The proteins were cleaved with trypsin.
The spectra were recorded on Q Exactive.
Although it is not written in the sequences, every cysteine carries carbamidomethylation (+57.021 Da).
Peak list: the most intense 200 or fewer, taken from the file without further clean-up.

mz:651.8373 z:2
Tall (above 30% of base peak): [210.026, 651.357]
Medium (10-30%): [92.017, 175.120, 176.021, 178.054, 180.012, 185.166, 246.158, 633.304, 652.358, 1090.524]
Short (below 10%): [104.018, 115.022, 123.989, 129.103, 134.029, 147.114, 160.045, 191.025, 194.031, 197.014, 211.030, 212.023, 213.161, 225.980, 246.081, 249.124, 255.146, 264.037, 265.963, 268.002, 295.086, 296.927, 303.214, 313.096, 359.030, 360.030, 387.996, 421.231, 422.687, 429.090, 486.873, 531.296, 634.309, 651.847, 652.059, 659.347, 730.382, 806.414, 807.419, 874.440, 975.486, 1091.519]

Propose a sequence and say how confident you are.
1. IVDTGSAQVADAR, 99%

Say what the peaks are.
175.12 [y1], 246.16 [y2], 531.30 [y5], 659.35 [y6], 730.38 [y7], 874.44 [y9], 975.49 [y10], 1090.52 [y11], 213.16 [b2], 185.17 [a2], 1091.52 [y11 isotope]